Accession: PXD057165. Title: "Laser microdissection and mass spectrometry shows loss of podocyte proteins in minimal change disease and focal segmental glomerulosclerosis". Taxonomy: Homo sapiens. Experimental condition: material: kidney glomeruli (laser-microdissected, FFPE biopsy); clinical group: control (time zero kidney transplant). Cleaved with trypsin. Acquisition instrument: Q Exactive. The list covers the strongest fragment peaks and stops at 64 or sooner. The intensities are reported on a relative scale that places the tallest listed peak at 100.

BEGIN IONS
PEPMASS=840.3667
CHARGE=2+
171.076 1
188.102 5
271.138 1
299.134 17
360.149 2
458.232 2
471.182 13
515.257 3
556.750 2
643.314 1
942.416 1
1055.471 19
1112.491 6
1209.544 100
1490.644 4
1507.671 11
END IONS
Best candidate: GDP[Oxidation]GQPGP[Oxidation]P[Oxidation]GEQGP[Oxidation]P[Oxidation]GR - moderate
Peak annotations: int. P[Oxidation]G 171.076 | int. P[Oxidation]GQ 299.134 | y4 458.232 | b5 471.182 | y5 515.257 | y11^2 556.750 | y6 643.314 | y9 942.416 | y10 1055.471 | y11 1112.491 | y12 1209.544 | y15-NH3 1490.644 | y15 1507.671